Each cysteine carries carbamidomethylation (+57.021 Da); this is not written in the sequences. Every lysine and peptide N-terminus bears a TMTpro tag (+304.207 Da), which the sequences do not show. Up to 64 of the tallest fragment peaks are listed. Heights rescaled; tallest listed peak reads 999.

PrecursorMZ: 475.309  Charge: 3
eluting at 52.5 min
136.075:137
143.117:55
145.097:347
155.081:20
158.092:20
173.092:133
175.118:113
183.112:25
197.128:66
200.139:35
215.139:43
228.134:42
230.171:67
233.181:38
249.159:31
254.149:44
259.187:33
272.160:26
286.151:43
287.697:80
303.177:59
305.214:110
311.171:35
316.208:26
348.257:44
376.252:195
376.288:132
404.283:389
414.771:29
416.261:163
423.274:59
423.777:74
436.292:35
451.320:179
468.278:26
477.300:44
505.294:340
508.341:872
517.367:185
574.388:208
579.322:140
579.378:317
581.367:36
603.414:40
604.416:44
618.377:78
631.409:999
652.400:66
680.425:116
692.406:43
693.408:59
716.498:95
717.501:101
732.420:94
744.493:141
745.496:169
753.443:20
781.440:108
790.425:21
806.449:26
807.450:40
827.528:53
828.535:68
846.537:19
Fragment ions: {"451.320": "y1", "508.341": "y2", "579.378": "y3", "680.425": "y4", "404.283": "b1", "517.367": "b2", "574.388": "b3", "631.409": "b4", "744.493": "b5", "827.528": "b6-H2O", "376.288": "a1", "603.414": "a4", "716.498": "a5", "145.097": "TA-CO internal", "155.081": "TA-H2O internal", "173.092": "TA internal", "197.128": "IT-H2O internal", "215.139": "IT internal", "228.134": "LGG internal", "254.149": "GIT-H2O internal", "272.160": "GIT internal", "305.214": "tag ion"}
Likeliest peptide: VLGGITAGK
Chance of being right: 0.99
Elemental formula: C52[13C]14H116N12[15N]4O17
Explained intensity: 61%
Backbone bonds with an ion: 8 of 8
Protein: BLOC-2 complex member HPS6 (HPS6, Q86YV9)

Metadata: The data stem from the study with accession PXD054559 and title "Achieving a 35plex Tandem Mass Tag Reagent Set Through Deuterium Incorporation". Sampled organism(s): Homo sapiens. Sample details: material: cells. Digested with trypsin. Ion dissociation was performed by HCD.